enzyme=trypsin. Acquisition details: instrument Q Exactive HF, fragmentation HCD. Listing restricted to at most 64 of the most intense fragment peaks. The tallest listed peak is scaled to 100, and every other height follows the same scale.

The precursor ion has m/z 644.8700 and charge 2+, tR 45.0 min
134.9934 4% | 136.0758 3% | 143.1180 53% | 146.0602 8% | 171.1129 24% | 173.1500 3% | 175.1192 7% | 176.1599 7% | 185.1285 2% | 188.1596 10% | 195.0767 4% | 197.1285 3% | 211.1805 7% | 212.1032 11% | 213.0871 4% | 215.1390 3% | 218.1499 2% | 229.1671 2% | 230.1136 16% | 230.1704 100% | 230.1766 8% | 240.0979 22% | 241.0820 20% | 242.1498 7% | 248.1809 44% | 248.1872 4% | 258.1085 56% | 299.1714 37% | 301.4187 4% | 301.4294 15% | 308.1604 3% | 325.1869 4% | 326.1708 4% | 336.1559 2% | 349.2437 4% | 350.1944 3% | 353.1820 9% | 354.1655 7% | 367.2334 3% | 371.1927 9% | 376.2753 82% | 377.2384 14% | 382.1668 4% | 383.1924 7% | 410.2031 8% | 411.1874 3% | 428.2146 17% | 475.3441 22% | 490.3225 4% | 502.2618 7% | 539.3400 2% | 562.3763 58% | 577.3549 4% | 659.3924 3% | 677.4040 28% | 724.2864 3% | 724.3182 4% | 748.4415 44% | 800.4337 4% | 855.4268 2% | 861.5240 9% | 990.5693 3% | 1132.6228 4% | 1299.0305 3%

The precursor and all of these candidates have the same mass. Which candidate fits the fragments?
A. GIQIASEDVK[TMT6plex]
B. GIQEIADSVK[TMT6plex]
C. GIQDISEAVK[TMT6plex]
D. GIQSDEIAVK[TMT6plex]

B; GIQEIADSVK[TMT6plex]. Matched b and y ion counts: 5 for A, 10 for B, 5 for C and 5 for D.

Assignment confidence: high
Peak annotations:
143.1180,a(2)
171.1129,b(2)
185.1285,internal-IA
230.1136,internal-QE-CO
230.1704,whole tag
240.0979,internal-QE-H2O
242.1498,internal-IQ
258.1085,internal-QE
299.1714,b(3)
353.1820,internal-IQE-H2O
371.1927,internal-IQE
376.2753,y(1)
410.2031,b(4)-H2O
411.1874,b(4)-NH3
428.2146,b(4)
475.3441,y(2)
562.3763,y(3)
659.3924,y(4)-H2O
677.4040,y(4)
748.4415,y(5)
861.5240,y(6)
990.5693,y(7)